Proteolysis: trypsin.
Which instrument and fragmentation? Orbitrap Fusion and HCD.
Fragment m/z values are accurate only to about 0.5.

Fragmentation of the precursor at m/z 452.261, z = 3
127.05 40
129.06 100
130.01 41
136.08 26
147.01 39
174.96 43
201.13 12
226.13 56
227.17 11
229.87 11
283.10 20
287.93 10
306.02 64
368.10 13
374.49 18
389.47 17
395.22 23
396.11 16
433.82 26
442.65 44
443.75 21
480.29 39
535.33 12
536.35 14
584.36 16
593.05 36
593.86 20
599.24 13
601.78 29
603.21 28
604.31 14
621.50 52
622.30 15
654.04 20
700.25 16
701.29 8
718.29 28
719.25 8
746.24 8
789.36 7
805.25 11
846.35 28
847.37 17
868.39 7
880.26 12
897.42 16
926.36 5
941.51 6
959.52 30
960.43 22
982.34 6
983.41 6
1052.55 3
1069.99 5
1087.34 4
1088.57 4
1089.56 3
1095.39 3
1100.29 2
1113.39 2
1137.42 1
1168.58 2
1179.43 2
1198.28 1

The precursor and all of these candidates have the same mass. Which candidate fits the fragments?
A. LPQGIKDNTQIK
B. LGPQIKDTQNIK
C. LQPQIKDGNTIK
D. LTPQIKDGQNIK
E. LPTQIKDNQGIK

Best fit: B
b and y ions matched: 10 for A, 12 for B, 5 for C, 4 for D and 3 for E.

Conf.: 0.99
Ion assignments: y1-H2O (129.06), y1 (147.01), y7^3 (283.10), y8^2 (480.29), y9-H2O^2 (535.33), y10^2 (593.05), y5 (603.21), y5 iso1 (604.31), y11^2 (621.50), y6-H2O (700.25), y6 (718.29), y6 iso1 (719.25), y7 (846.35), y7 iso1 (847.37), y8-H2O (941.51), y8 (959.52), y8 iso1 (960.43), b10 (1095.39)